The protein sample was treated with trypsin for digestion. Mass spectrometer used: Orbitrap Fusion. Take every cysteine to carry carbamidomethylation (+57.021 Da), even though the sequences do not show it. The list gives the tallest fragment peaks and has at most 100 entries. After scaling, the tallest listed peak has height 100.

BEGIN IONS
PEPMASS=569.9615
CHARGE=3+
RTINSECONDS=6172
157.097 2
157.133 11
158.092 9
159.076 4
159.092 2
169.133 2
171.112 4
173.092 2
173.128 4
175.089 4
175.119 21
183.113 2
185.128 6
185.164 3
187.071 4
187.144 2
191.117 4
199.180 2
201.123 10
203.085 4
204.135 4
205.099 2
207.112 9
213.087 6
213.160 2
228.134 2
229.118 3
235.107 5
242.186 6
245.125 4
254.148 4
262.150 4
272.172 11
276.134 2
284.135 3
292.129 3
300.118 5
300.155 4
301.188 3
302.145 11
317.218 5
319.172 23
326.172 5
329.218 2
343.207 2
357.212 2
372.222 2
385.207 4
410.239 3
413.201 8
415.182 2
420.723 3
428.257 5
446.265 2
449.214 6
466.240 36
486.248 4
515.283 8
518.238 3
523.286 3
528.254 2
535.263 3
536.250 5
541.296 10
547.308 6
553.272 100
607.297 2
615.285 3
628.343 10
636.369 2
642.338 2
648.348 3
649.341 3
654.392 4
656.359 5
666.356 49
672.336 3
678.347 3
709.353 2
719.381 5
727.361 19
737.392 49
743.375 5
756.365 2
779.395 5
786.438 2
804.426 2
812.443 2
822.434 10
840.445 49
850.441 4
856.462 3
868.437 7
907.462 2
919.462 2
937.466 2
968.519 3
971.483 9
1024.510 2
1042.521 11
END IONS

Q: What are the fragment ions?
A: 175.119 y1; 262.150 y2; 319.172 y3; 466.240 y4; 553.272 y5; 666.356 y6; 737.392 y7; 868.437 y8; 187.071 b2; 300.155 b3; 515.283 b5; 727.361 b7; 840.445 b8; 420.723 b8²⁺; 971.483 b9; 486.248 b9²⁺; 1042.521 b10; 158.092 y1-NH3; 245.125 y2-NH3; 302.145 y3-NH3; 449.214 y4-NH3; 535.263 y5-H2O; 536.250 y5-NH3; 648.348 y6-H2O; 719.381 y7-H2O; 410.239 b4-H2O; 709.353 b7-H2O; 822.434 b8-H2O; 1024.510 b10-H2O; 159.076 a2; 157.133 int. AL-CO; 173.128 int. LS-CO; 175.089 int. MA-CO; 183.113 int. LS-H2O; 185.128 int. AL; 201.123 int. LS; 203.085 int. MA; 205.099 int. FG; 207.112 int. SF-CO; 213.087 int. PD; 229.118 int. DL; 235.107 int. SF; 242.186 int. LK; 292.129 int. SFG; 300.118 int. SPD; 326.172 int. PDL; 329.218 int. LKS; 357.212 int. DLK; 413.201 int. SPDL

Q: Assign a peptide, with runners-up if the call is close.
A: ADLKSPDLMALSFGSR
Chance of being right: 0.99